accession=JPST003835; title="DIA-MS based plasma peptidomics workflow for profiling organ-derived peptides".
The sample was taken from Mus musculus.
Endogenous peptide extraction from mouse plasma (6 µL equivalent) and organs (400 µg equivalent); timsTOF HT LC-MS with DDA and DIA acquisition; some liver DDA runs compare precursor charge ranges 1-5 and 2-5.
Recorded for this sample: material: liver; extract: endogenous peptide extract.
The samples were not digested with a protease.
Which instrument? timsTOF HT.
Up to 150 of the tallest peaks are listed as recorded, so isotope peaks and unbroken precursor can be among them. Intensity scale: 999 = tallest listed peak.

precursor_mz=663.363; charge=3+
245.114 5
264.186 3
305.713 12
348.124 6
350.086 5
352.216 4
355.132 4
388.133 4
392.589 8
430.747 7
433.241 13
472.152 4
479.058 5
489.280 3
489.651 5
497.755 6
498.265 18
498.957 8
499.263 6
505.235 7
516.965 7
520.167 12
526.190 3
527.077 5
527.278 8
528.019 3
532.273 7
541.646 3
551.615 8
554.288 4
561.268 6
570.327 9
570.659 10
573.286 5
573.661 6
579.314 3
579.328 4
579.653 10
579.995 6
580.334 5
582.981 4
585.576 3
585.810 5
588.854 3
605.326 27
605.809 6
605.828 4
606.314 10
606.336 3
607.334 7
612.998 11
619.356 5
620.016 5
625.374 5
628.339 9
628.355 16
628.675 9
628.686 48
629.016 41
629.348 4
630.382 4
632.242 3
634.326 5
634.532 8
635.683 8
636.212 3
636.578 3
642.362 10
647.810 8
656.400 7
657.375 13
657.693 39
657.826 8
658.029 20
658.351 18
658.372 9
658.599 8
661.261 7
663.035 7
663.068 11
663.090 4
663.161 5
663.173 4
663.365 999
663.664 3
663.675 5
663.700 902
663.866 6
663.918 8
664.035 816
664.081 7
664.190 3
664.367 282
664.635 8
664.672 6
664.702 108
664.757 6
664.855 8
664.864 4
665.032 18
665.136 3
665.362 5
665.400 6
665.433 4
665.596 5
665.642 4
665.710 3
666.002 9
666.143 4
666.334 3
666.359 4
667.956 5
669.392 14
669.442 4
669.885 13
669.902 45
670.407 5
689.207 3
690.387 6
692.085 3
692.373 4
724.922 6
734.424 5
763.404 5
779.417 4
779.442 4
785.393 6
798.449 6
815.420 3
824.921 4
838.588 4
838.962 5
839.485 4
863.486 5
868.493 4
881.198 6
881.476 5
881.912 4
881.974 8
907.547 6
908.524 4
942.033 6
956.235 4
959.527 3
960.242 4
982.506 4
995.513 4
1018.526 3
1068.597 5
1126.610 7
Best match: ARSYKKMESKKRELFS, fairly high, 90%
Mods: none; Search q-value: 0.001; Taxon: Mus musculus; Residues whose order the peaks leave open: A1-K6, K11-L14
Ions assigned: 433.241 b7²⁺; 489.280 y8-NH3²⁺; 497.755 b8²⁺; 532.273 b9-H2O²⁺; 605.326 b10²⁺; 605.828 b10²⁺+i; 606.336 b10²⁺+2i; 634.326 y5-NH3; 657.693 precursor-NH3³⁺; 658.029 precursor-NH3³⁺+i; 663.365 precursor³⁺; 663.700 precursor³⁺+i; 664.035 precursor³⁺+2i; 664.367 precursor³⁺+3i; 734.424 b6; 779.442 y6; 868.493 b14²⁺; 907.547 y7; 942.033 b15²⁺